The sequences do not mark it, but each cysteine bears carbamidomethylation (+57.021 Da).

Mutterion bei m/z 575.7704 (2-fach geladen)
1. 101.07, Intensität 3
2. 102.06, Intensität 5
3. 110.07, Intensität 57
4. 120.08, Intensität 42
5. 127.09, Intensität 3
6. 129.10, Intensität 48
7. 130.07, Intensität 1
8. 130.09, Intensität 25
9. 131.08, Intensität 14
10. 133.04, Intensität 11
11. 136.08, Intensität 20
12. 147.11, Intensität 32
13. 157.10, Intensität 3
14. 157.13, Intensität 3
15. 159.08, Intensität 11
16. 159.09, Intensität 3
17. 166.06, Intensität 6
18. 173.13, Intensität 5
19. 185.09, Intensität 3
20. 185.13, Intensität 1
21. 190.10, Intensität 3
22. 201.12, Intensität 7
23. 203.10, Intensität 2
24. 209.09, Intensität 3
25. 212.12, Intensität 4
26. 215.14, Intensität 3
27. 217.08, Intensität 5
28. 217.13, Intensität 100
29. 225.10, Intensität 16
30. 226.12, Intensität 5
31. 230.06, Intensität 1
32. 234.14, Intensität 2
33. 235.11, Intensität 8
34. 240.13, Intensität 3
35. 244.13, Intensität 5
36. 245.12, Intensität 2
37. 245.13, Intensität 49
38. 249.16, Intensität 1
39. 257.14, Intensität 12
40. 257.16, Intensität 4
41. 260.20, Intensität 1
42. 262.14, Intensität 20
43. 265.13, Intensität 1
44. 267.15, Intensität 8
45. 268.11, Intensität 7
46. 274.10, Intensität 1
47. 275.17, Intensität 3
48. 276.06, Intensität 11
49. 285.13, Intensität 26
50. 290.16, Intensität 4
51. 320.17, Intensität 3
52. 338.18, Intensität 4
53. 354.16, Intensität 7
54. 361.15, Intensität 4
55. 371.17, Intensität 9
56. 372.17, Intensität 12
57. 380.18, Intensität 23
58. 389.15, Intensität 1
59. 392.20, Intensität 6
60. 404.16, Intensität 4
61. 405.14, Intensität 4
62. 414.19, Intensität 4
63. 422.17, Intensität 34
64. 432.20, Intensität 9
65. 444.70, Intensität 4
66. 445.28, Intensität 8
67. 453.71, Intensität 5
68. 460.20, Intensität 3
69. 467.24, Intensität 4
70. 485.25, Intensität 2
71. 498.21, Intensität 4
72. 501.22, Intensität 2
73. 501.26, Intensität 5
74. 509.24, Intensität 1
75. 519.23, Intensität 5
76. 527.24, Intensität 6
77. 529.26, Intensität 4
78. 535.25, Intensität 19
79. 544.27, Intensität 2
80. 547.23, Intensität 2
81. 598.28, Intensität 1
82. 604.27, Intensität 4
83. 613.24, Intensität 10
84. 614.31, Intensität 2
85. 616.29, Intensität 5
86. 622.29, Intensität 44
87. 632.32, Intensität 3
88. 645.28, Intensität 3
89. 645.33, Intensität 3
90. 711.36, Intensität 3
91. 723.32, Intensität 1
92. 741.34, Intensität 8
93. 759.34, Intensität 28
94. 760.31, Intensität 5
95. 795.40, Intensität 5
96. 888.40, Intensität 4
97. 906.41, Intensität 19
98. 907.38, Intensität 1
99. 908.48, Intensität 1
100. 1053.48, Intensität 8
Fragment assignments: [(147.11, "y_1 +K"), (262.14, "y_2 +D"), (422.17, "y_3 +C"), (535.25, "y_4 +L"), (622.29, "y_5 +S"), (759.34, "y_6 +H"), (380.18, "y_6^2"), (906.41, "y_7 +F"), (453.71, "y_7^2"), (1053.48, "y_8 +F"), (527.24, "y_8^2"), (245.13, "b_2 +PF"), (392.20, "b_3 +F"), (529.26, "b_4 +H"), (265.13, "b_4^2"), (616.29, "b_5 +S"), (129.10, "y_1-H2O"), (130.09, "y_1-NH3"), (244.13, "y_2-H2O"), (245.12, "y_2-NH3"), (404.16, "y_3-H2O"), (405.14, "y_3-NH3"), (604.27, "y_5-H2O"), (741.34, "y_6-H2O"), (371.17, "y_6-H2O^2"), (888.40, "y_7-H2O"), (444.70, "y_7-H2O^2"), (598.28, "b_5-H2O"), (711.36, "b_6-H2O"), (217.13, "a_2"), (501.26, "a_4"), (173.13, "int. SL-CO"), (201.12, "int. SL"), (225.10, "int. HS"), (257.14, "int. FH-CO"), (276.06, "int. CD"), (285.13, "int. FH"), (320.17, "int. HSL-H2O"), (338.18, "int. HSL"), (354.16, "int. FHS-H2O"), (361.15, "int. SLC"), (372.17, "int. FHS"), (389.15, "int. LCD"), (432.20, "int. FFH"), (485.25, "int. FHSL"), (498.21, "int. HSLC"), (519.23, "int. FFHS"), (110.07, "immonium H"), (120.08, "immonium F"), (133.04, "immonium C(cam)")]
First choice: PFFHSLCDK
Posterior probability: 0.99
Mods: only the fixed ones
Intensity explained: 79%
Protein: Thioredoxin (Txn, P10639)
Residues: 40-48
Species: Mus musculus
Neutral mass: 1149.526 Da
Stretches of unproven order: none

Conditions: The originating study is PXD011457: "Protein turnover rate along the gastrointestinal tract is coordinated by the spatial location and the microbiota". Organism: Mus musculus. Experimental condition: fraction: SAX fraction pH 3. Enzymatic digestion was performed using trypsin. Frag. method: HCD.